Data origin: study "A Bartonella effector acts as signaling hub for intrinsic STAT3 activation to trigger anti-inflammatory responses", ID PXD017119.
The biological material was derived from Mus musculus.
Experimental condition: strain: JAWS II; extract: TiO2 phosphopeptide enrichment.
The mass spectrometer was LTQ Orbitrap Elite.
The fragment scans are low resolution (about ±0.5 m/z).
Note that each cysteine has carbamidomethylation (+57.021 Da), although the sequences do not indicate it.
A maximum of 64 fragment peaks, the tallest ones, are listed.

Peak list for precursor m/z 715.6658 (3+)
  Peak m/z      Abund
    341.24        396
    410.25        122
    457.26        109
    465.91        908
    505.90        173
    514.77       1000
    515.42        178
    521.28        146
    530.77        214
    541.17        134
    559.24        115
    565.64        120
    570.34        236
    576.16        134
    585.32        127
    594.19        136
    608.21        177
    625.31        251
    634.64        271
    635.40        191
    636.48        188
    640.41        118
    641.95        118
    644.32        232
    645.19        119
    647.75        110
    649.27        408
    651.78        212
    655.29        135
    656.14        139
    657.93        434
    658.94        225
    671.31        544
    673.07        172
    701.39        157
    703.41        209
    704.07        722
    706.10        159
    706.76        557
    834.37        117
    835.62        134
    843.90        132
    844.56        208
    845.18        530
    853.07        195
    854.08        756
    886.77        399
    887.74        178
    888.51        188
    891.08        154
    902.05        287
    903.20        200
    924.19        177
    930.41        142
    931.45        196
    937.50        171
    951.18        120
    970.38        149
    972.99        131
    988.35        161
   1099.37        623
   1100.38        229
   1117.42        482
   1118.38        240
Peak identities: [(341.24, "y3"), (410.25, "y4-H3PO4"), (514.77, "y9++"), (559.24, "b6 or b11++"), (649.27, "y18+++"), (673.07, "y12-H3PO4++ or y19+++"), (703.41, "b8"), (706.76, "b14++"), (834.37, "y7"), (844.56, "y15++"), (853.07, "y16-H3PO4++"), (854.08, "b17-H3PO4++"), (902.05, "y16++"), (924.19, "y18-H3PO4++"), (931.45, "y8"), (937.50, "y17++"), (972.99, "y18++"), (988.35, "b10"), (1117.42, "b11"), (1118.38, "b11 M+1")]
Proposed sequence: EAAADTSGREEPPTPKS(ph)PPK
Estimated confidence: 95%
Alternatives: n/a
Modified residues: phosphorylation on S17
Monoisotopic mass: 2143.9787 Da
Error: -1.5 ppm
Share of listed intensity explained: 37%
Cleavages seen: 11 of 19
Neutral mass: 2143.976 Da
Residues the ladder does not order: E1-A2, T6-G8, R9-E10, P15-S17, P18-K20